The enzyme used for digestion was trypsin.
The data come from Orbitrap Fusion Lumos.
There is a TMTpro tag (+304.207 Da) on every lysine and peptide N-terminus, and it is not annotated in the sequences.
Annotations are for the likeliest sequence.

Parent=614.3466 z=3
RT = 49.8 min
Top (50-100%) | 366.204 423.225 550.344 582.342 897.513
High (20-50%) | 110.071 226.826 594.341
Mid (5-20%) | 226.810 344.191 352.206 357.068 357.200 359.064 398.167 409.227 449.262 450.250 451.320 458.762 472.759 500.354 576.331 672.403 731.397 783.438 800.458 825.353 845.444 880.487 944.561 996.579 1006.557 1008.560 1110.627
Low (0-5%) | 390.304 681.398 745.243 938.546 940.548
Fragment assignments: y_4 at 500.354 | y_6 at 672.403 | y_7 at 800.458 | y_8 at 897.513 | y_8++ at 449.262 | y_9 at 996.579 | y_10 at 1110.627 | y_12+++ at 450.250 | b_3 at 594.341 | b_4 at 731.397 | b_4++ at 366.204 | b_5 at 845.444 | b_5++ at 423.225 | b_6++ at 472.759 | y_7-NH3 at 783.438 | y_8-NH3 at 880.487 | b_3-H2O at 576.331 | b_4-H2O++ at 357.200 | PQGD internal at 398.167 | immonium H at 110.071
Possible sequences:
#1 STTHNVPQGDLVLR | 0.99
Mods: only the fixed ones
Elemental formula: C73[13C]7H134N22[15N]2O25
Monoisotopic mass: 1840.0128 Da
Error: +2.8 ppm
Cleavages seen: 8 of 13
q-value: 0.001
Measured neutral mass: 1840.018 Da